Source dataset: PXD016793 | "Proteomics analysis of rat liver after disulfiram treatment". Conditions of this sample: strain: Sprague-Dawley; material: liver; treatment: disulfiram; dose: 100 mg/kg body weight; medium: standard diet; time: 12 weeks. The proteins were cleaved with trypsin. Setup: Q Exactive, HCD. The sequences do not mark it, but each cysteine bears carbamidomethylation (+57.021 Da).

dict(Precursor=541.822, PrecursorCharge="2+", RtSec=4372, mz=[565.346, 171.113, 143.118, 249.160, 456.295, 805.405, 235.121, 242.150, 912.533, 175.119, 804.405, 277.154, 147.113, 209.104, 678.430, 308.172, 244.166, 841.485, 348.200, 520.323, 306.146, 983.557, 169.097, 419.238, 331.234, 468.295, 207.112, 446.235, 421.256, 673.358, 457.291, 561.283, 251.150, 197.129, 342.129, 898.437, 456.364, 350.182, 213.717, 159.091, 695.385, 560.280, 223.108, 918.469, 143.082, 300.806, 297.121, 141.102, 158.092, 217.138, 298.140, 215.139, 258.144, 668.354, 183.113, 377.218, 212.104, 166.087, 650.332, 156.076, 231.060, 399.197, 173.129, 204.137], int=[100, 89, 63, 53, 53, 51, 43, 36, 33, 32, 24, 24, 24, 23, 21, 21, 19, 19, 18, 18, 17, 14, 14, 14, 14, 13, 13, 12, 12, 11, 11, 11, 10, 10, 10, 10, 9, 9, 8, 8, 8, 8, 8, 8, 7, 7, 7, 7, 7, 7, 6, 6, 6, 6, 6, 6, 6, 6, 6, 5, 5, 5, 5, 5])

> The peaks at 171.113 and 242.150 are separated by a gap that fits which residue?
The step is 71.037; alanine (A) has residue mass 71.037 and matches it.

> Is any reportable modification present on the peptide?
No, there is none to report.

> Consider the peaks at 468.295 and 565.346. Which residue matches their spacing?
Difference 97.051, in line with proline (P) (residue mass 97.053).

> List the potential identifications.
{"VAAYIPHLAK": "99%"}

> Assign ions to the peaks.
| m/z | ion |
|---|---|
| 147.113 | y1 |
| 331.234 | y3 |
| 468.295 | y4 |
| 565.346 | y5 |
| 678.430 | y6 |
| 912.533 | y8 |
| 171.113 | b2 |
| 242.150 | b3 |
| 143.118 | a2 |
| 306.146 | int AAY |
| 348.200 | int IPH |
| 419.238 | int PHLA |